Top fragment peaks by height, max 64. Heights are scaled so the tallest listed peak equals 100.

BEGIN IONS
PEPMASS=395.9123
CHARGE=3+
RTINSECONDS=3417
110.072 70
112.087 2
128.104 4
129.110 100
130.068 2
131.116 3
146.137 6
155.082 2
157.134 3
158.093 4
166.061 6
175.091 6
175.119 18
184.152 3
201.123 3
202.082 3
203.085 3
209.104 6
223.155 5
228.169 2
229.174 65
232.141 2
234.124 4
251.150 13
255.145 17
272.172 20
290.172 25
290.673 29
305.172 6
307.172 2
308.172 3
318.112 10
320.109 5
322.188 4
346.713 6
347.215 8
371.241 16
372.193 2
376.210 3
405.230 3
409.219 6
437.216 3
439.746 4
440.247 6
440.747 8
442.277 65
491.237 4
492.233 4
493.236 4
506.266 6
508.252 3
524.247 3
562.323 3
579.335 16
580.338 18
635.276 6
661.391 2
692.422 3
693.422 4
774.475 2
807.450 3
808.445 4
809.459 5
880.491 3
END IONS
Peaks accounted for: [(110.072, "Imm-H"), (112.087, "Imm-R-NH3"), (157.134, "a2"), (158.093, "y1-NH3"), (175.119, "y1"), (562.323, "y4"), (661.391, "y5"), (774.475, "y6")]
Proposed sequence: IAQVLVHLHR
Posterior probability: 0.35
Close rivals: something else - 0.65

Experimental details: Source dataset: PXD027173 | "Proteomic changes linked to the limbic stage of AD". The sample was prepared from Homo sapiens. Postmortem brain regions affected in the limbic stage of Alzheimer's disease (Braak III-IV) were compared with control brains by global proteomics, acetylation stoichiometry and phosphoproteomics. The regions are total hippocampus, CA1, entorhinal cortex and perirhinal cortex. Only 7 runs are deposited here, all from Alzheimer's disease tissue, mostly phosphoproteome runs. Conditions of this sample: material: brain tissue, entorhinal cortex; clinical group: Alzheimer's disease (Braak stage III-IV); extract: NAS-d3 chemical acetylation, unenriched peptides (global proteome and acetylome). The protease used was trypsin. The peptide ions were fragmented by HCD; the mass spectrometer was Q Exactive HF.